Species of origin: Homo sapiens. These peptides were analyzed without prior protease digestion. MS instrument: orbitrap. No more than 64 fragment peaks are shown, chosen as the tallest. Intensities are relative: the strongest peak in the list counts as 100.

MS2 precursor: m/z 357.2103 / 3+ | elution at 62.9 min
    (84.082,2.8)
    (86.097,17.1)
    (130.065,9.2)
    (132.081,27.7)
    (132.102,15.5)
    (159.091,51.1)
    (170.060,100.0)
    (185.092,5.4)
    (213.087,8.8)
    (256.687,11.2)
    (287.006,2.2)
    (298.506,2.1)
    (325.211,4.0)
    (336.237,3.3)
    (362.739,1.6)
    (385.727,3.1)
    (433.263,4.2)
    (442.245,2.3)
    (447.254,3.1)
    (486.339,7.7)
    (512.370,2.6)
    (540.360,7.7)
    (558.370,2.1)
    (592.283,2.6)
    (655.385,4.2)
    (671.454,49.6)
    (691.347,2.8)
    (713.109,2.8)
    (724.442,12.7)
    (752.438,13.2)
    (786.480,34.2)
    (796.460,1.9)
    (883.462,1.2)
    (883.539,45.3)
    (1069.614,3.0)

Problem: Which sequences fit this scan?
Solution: WPDGKRVVL
Conf.: very strong, 99%

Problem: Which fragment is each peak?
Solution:
  84.082 imm. K-NH3
  86.097 imm. L/I
  132.102 y1
  159.091 imm. W
  185.092 internal-PD-CO
  213.087 internal-PD
  336.237 y6++
  433.263 y8-H2O++
  486.339 y4
  671.454 y6
  786.480 y7
  883.539 y8
  1069.614 prec

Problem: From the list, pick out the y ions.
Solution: y1, y4, y6, y7 and y8.

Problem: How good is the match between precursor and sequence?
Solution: Error +1.0 ppm vs. calculated m/z 357.2099.

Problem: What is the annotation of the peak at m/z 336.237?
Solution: The ion at m/z 336.237 is y6++, corresponding to the last 6 residues (GKRVVL), charge 2+.

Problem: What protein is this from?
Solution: S-adenosylhomocysteine hydrolase-like protein 1 (AHCYL1, O43865), residues 428 to 436.